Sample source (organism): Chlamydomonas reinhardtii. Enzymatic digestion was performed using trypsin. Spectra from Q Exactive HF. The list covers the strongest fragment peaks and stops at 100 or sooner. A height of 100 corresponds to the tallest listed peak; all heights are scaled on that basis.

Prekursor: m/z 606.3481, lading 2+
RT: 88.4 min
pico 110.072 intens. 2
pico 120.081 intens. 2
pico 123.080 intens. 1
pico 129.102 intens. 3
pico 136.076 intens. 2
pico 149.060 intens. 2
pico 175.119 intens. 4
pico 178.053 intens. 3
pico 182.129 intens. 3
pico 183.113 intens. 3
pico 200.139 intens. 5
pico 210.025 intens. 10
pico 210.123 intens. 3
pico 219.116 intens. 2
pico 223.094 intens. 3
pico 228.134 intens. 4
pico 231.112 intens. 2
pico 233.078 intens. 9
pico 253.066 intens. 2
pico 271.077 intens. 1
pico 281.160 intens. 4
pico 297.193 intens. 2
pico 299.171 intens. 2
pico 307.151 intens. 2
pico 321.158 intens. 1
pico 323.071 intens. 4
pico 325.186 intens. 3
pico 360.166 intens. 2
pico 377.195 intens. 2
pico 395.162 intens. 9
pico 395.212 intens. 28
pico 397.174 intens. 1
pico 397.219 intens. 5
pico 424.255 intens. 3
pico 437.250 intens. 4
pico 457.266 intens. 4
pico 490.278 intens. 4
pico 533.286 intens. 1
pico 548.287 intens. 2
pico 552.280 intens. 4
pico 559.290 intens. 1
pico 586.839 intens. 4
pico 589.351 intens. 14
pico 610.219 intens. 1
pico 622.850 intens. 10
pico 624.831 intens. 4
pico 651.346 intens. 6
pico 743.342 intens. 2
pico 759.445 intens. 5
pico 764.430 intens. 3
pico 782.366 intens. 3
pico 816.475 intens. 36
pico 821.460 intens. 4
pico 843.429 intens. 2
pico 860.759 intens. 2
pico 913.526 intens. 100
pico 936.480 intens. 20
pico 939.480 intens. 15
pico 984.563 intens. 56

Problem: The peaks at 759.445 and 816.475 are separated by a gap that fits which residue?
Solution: Observed difference: 57.030. Matching residue: glycine (G). Residue mass: 57.021.

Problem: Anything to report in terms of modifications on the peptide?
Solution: Yes (oxidation on W10).

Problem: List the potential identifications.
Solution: QVAPGGIVIW[Oxidation]R, 90%

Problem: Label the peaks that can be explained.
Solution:
175.119: y1
200.139: a2
210.123: b2-H2O
228.134: b2
281.160: b3-H2O
299.171: b3
325.186: internal VAPG
360.166: y2-NH3
377.195: y2
424.255: internal PGGIV
457.266: y8 2+
490.278: y3
589.351: y4
759.445: y6
816.475: y7
913.526: y8
984.563: y9